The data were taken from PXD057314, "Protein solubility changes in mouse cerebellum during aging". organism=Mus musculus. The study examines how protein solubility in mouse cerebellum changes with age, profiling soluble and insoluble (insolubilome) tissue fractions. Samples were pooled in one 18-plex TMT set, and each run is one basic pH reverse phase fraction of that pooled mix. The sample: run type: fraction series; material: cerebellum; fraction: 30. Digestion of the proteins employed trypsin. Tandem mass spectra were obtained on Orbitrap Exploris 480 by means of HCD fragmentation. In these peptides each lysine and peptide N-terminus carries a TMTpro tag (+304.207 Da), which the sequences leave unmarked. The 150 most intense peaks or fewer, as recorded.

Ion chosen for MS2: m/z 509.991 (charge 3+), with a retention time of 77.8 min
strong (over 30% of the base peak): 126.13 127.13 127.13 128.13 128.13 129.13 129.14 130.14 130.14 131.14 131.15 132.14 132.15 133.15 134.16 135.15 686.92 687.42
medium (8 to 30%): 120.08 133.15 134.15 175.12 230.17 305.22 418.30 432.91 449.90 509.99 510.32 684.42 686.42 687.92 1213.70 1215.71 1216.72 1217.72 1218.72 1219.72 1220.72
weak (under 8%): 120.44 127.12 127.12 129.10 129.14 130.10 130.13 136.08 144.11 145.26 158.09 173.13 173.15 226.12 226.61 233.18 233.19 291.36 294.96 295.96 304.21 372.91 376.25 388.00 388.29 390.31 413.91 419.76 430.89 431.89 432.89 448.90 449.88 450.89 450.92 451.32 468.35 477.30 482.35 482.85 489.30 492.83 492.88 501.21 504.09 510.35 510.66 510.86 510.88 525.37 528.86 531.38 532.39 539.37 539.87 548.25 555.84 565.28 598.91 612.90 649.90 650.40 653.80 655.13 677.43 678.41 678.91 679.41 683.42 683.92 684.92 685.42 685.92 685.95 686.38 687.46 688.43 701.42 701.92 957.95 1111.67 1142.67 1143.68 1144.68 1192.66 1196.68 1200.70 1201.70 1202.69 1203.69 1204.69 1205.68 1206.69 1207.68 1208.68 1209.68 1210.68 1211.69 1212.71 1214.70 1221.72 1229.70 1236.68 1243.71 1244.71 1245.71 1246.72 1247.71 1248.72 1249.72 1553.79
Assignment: IIKNFER [very strong, 98%]
Modifications: only the fixed ones
Monoisotopic mass: 1526.9430 Da
Share of listed intensity explained: 67%
Bond coverage: 6 of 6
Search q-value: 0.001
Protein match: NADP-dependent malic enzyme (Me1, P06801)
Organism: Mus musculus
Neutral mass: 1526.951 Da
Explained peaks: 126.13 is reporter ion, 127.13 is reporter ion, 128.13 is reporter ion, 127.13 is reporter ion, 128.13 is reporter ion, 129.13 is reporter ion, 130.14 is reporter ion, 130.14 is reporter ion, 129.14 is reporter ion, 135.15 is reporter ion, 132.14 is reporter ion, 132.15 is reporter ion, 133.15 is reporter ion, 134.16 is reporter ion, 131.15 is reporter ion, 131.14 is reporter ion, 134.15 is reporter ion, 133.15 is reporter ion, 175.12 is y1, 510.32 is precursor(3+) 13C, 509.99 is precursor(3+), 120.08 is imm. F, 305.22 is intact tag, 418.30 is b1, 482.35 is b3(2+), 510.66 is precursor(3+) 13C2, 539.37 is b4(2+), 158.09 is y1-17, 531.38 is b2, 539.87 is b4(2+) 13C, 127.12 is reporter ion, 612.90 is b5(2+), 129.14 is reporter ion, 565.28 is y4, 390.31 is a1, 482.85 is b3(2+) 13C, 130.13 is reporter ion, 677.43 is b6(2+), 555.84 is y6(2+), 226.12 is y3(2+), 127.12 is reporter ion, 532.39 is b2 13C, 548.25 is y4-17